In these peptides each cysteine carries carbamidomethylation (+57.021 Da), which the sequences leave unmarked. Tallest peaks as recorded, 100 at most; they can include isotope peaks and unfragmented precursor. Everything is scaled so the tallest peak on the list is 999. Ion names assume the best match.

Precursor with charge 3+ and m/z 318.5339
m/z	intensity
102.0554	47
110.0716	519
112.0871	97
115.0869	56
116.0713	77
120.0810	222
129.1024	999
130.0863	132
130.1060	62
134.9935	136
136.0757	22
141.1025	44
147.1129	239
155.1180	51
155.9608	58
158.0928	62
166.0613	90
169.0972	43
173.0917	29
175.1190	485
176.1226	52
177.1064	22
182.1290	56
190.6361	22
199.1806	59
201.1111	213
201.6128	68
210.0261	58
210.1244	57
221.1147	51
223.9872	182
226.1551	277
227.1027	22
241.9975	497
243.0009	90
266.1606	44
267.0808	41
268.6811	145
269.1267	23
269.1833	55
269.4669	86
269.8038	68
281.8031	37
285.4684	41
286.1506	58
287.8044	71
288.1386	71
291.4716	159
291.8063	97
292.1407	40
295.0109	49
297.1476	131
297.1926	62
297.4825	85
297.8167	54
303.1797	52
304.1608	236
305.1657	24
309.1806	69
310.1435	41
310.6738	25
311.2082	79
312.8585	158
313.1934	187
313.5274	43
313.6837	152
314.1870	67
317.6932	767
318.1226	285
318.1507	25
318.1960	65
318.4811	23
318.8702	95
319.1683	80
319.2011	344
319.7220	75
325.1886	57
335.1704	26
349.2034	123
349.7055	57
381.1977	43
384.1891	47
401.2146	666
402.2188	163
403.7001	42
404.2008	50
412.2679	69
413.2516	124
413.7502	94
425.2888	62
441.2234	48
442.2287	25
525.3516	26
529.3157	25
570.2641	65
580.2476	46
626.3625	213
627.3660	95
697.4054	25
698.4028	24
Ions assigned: 175.12 y1; 304.16 y2; 401.21 y3; 201.11 y3++; 626.36 y5; 313.68 y5++; 697.41 y6; 349.20 y6++; 413.25 y7++; 129.10 b2++; 425.29 b4; 158.09 y1-NH3; 286.15 y2-H2O; 384.19 y3-NH3; 311.21 b3-NH3; 268.68 b5-NH3++; 312.86 precursor-NH3+++; 141.10 int AP-CO; 169.10 int AP; 226.16 int PK; 227.10 int PE; 297.19 int KAP; 102.06 imm(E); 112.09 imm(R-NH3); 176.12 y1 iso1; 201.61 y3++ iso1; 269.18 b5-NH3++ iso1; 305.17 y2 iso1; 313.19 precursor-NH3+++ iso1; 313.53 precursor-NH3+++ iso2; 314.19 y5++ iso1; 349.71 y6++ iso1; 402.22 y3 iso1; 413.75 y7++ iso1; 627.37 y5 iso1
Sequence: KKAPKPER
Reliability: 0.99
Calculated mass: 952.5818 Da
Share of listed intensity explained: 46%
Cleavages seen: 7 of 7

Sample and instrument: Species of origin: Homo sapiens. Sample details: material: cell line; strain: A2780. Peptides were produced with trypsin as the protease. MS2 fragmentation method: HCD.